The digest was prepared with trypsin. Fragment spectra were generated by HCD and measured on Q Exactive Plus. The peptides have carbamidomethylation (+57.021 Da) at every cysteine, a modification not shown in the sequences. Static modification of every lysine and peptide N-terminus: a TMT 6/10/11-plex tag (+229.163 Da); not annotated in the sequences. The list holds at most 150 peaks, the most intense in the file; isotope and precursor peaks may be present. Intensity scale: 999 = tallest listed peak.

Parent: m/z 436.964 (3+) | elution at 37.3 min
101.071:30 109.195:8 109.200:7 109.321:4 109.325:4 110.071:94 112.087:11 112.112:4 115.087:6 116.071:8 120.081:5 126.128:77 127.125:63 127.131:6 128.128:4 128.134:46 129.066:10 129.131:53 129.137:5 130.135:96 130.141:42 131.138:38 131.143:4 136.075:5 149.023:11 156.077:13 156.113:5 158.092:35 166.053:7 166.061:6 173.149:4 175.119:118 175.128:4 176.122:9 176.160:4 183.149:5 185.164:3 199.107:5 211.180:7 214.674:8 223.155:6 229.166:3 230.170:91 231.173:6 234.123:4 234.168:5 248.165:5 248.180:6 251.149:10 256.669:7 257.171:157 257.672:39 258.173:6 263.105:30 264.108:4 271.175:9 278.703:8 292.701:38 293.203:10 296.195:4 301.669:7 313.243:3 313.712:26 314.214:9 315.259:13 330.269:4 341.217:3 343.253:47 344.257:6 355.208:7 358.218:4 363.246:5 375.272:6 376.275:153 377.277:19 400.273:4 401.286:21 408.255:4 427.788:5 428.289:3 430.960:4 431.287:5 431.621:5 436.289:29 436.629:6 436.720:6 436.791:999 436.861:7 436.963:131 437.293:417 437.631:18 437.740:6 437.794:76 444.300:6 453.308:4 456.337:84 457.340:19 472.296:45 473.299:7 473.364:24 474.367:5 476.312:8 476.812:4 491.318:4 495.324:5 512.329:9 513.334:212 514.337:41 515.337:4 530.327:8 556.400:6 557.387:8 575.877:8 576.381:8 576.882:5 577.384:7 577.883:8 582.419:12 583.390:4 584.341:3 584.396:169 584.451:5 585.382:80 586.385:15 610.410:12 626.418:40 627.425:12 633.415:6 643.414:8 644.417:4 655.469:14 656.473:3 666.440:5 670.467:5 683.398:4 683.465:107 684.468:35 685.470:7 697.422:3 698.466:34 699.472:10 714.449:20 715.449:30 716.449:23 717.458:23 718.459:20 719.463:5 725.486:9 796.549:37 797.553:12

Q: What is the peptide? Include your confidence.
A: LIQVLHK (0.99)

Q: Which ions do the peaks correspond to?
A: 513.334: y2; 584.396: b3; 257.171: y2^2; 376.275: y1; 436.963: precursor^3; 683.465: b4; 130.135: reporter ion; 110.071: immonium H; 230.170: intact tag; 456.337: b2; 126.128: reporter ion; 127.125: reporter ion; 129.131: reporter ion; 343.253: b1; 128.134: reporter ion; 130.141: reporter ion; 514.337: y2 iso1; 626.418: y3; 257.672: y2^2 iso1; 131.138: reporter ion; 796.549: b5; 684.468: b4 iso1; 101.071: immonium Q; 313.712: y3^2; 457.340: b2 iso1; 377.277: y1 iso1; 655.469: a4; 315.259: a1; 797.553: b5 iso1; 627.425: y3 iso1; 251.149: LH internal; 725.486: y4; 314.214: y3^2 iso1; 685.470: b4 iso2; 556.400: a3; 231.173: intact tag iso1; 258.173: y2^2 iso2; 127.131: reporter ion; 223.155: LH-28 internal; 344.257: b1 iso1; 495.324: y2-18; 666.440: b4-17; 363.246: y4^2; 431.287: precursor-17^3; 129.137: reporter ion; 431.621: precursor-17^3 iso1; 128.128: reporter ion; 515.337: y2 iso2; 430.960: precursor-18^3; 131.143: reporter ion; 656.473: a4 iso1; 341.217: IQV internal

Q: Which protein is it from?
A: UvrABC system protein A (uvrA, A0ABX6NF69), residues 853 to 859 (not unique: other genes encoding it, 1).

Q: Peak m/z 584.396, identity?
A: m/z 584.396 is assigned as b3, that is, the first 3 residues (LIQ), charge 1+.